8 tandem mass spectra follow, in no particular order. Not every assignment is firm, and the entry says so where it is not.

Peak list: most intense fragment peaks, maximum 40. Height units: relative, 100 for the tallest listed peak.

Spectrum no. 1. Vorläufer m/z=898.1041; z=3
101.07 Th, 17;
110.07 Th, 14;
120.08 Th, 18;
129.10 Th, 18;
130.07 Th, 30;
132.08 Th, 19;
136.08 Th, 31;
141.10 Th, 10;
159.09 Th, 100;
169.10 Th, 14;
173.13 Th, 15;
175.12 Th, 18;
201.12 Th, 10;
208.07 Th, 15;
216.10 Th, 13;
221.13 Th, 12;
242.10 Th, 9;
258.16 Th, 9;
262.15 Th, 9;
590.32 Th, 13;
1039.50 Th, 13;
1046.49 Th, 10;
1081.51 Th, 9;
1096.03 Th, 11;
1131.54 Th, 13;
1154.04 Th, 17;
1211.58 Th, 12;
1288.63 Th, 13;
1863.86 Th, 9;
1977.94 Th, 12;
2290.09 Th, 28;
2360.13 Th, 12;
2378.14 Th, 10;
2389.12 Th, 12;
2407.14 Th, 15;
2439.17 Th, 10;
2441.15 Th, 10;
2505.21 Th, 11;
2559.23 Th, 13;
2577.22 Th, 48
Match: NAAGVISKGSESTGPVTC[Carbamidomethyl]RDEYAPPK at M+1
P(correct): 35%
Alternatives: N[Deamidated]AAGVISKGSESTGPVTC[Carbamidomethyl]RDEYAPPK (confidence 10%); other (confidence 55%)
Deamidation and a 13C precursor both add about 1 Da.
Neutral mass: 2691.290 Da (M+1 peak)
Marked peaks (top candidate): 2378.14 y22 | 2577.22 y25 | 129.10 y1-H2O | 2360.13 y22-H2O | 2559.23 y25-H2O | 1131.54 b22-H2O²⁺ | 136.08 Imm-Y

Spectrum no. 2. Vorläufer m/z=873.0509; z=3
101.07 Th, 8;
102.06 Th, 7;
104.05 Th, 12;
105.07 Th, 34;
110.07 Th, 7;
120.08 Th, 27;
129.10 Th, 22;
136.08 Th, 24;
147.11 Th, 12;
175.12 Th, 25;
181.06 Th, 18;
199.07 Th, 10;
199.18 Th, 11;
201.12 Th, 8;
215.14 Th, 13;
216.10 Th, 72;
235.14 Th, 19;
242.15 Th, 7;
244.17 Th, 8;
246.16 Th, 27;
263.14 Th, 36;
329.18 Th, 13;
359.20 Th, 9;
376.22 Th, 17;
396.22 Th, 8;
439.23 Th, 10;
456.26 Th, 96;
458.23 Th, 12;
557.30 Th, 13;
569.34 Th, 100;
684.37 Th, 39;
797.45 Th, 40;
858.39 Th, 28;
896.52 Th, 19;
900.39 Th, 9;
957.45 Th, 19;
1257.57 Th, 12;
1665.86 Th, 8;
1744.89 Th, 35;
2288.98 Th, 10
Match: SQLEDMNEEFEDTMVIDLPPSR with a sodium ion in place of a proton (+21.982 Da); the site is not settled
P(correct): 40%
Alternatives: other (confidence 60%)
Neutral mass: 2616.131 Da
Marked peaks: 175.12 y1 | 359.20 y3 | 456.26 y4 | 569.34 y5 | 684.37 y6 | 797.45 y7 | 896.52 y8 | 2288.98 y19 | 216.10 b2 | 329.18 b3 | 439.23 y4-NH3 | 199.07 b2-NH3 | 242.15 int(QL) | 101.07 Imm-Q | 102.06 Imm-E | 104.05 Imm-M | 120.08 Imm-F

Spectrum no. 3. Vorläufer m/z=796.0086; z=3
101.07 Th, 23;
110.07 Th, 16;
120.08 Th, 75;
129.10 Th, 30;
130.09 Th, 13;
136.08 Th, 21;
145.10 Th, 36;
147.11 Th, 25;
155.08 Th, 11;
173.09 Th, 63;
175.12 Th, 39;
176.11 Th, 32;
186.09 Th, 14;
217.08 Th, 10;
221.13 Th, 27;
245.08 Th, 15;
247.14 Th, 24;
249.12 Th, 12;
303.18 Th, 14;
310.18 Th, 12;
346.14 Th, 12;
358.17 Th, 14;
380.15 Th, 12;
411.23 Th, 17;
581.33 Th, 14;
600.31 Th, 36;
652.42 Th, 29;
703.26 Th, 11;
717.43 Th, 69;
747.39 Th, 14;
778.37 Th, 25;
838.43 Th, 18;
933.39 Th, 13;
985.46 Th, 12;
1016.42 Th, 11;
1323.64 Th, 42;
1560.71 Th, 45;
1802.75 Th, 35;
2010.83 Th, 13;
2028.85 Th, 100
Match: TAGQPEGGPGADFGQSC[Carbamidomethyl]FPAEAGR, carrying a sodium ion in place of a proton (+21.982 Da) at an undetermined site
P(correct): 40%
Alternatives: other (confidence 60%)
Neutral mass: 2385.004 Da
Marked peaks: 175.12 y1 | 303.18 y3 | 600.31 y6 | 747.39 y7 | 1802.75 y18 | 2028.85 y20 | 173.09 b2 | 358.17 b4 | 2010.83 y20-H2O | 155.08 b2-H2O | 145.10 a2 | 186.09 int(GQ) | 101.07 Imm-Q | 120.08 Imm-F

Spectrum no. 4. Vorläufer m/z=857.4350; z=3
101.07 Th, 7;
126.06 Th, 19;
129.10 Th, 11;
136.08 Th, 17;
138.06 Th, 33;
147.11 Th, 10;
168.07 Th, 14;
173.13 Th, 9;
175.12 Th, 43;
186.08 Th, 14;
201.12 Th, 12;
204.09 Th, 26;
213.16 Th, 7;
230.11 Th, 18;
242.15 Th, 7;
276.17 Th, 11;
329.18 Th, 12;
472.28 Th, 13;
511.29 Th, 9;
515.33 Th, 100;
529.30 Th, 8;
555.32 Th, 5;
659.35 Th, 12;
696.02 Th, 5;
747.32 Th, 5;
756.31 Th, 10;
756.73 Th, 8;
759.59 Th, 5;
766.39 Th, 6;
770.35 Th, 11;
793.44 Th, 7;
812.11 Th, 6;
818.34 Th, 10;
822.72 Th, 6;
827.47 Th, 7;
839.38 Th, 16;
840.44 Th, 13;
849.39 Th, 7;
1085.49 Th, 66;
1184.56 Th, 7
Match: GAAAQAGERESGVVAVSPEKSESPQK at M+1
P(correct): 40%
Alternatives: other (confidence 60%)
Neutral mass: 2569.283 Da (M+1 peak)
Marked peaks: 147.11 y1 | 1085.49 b12 | 1184.56 b13 | 129.10 y1-H2O | 101.07 a2

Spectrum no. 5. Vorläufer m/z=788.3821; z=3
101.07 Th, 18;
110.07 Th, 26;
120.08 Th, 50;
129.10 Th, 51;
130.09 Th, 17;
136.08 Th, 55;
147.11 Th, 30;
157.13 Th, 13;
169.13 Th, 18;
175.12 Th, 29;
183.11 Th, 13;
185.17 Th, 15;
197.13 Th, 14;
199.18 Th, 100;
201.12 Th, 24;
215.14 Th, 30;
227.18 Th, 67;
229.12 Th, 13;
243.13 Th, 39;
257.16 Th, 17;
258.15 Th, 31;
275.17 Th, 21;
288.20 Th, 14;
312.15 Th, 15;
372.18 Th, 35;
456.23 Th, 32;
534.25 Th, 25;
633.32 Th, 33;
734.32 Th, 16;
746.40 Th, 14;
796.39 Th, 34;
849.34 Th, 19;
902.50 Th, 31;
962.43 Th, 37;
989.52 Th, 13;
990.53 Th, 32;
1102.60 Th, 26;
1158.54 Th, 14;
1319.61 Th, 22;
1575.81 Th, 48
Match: LVC[Carbamidomethyl]NIDGC[Carbamidomethyl]LTNGHIYVSGDQK
P(correct): 90%
Alternatives: n/a
Modifications: carbamidomethylation on C3 and carbamidomethylation on C8; Calculated monoisotopic mass: 2362.1046 Da; Intensity explained: 32%; Backbone bonds with an ion: 5 of 20; Neutral mass: 2362.124 Da; Termini: one end was not made by the enzyme; Stretches of unproven order: L1-I14, S17-D19
Marked peaks: 147.11 y1 | 275.17 y2 | 534.25 y5 | 633.32 y6 | 796.39 y7 | 129.10 y1-H2O | 130.09 y1-NH3 | 257.16 y2-H2O | 258.15 y2-NH3 | 185.17 a2 | 101.07 Imm-Q | 110.07 Imm-H | 136.08 Imm-Y

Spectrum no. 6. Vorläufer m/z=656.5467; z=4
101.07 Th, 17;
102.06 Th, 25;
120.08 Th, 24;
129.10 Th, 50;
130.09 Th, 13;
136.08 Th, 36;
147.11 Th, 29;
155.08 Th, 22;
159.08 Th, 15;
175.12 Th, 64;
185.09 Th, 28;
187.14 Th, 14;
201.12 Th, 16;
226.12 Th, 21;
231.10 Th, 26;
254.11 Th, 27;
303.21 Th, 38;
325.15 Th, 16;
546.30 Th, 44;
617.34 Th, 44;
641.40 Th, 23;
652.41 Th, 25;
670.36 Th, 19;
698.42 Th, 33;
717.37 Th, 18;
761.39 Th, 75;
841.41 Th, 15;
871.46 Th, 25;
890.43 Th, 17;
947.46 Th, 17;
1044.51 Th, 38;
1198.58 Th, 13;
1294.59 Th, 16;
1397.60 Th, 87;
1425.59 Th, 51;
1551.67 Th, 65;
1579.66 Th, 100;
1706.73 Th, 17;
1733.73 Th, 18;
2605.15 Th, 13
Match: AASAAAASAAAASAASGS[Phospho]PGPGEGSAGGEKR
P(correct): 25%
Alternatives: AAS[Phospho]AAAASAAAASAASGSPGPGEGSAGGEKR (confidence 25%); AASAAAASAAAAS[Phospho]AASGSPGPGEGSAGGEKR (confidence 10%); AASAAAASAAAASAAS[Phospho]GSPGPGEGSAGGEKR (confidence 10%); other (confidence 30%)
Same sequence; the site is what is uncertain.
Neutral mass: 2622.158 Da
Marked peaks (top candidate): 175.12 y1 | 303.21 y2 | 546.30 y5 | 617.34 y6 | 761.39 y8 | 890.43 y9 | 947.46 y10 | 1044.51 y11 | 1198.58 y13 | 1425.59 b18 | 1579.66 b20 | 1733.73 b22 | 1397.60 a18 | 155.08 int(PG) | 159.08 int(AS) | 102.06 Imm-E

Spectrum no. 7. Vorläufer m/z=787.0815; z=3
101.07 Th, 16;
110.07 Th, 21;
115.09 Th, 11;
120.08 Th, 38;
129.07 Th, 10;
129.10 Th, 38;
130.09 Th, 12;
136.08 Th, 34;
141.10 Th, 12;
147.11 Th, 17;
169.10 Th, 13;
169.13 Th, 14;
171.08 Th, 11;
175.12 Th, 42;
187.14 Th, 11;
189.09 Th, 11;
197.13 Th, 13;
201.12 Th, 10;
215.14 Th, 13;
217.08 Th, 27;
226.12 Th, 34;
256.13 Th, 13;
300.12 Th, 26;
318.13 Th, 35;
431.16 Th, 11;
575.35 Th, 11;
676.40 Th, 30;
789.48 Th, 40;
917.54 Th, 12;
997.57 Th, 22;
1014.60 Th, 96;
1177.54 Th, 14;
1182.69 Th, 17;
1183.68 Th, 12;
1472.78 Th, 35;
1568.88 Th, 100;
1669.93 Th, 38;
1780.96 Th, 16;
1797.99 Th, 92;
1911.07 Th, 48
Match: none found
Neutral mass: 2358.223 Da

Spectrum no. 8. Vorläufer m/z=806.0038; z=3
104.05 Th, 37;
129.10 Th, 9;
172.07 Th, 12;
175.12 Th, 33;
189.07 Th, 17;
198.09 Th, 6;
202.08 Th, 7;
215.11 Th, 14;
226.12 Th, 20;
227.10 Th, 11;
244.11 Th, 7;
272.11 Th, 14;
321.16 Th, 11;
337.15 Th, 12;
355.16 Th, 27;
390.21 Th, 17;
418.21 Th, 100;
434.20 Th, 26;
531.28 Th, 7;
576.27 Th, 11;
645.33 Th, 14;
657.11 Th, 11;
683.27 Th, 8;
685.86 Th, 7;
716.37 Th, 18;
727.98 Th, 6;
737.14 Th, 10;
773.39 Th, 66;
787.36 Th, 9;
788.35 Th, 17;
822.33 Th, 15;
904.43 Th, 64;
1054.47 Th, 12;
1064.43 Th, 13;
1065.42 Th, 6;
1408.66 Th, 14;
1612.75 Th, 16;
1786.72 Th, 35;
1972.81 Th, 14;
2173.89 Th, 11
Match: no peptide assigned
Neutral mass: 2414.990 Da

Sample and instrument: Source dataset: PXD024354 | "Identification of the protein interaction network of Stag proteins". The sample is from Homo sapiens. The sample was digested using trypsin. Instrument of acquisition: Q Exactive. Fragments with a clear isotope pattern were recalculated as singly charged ions.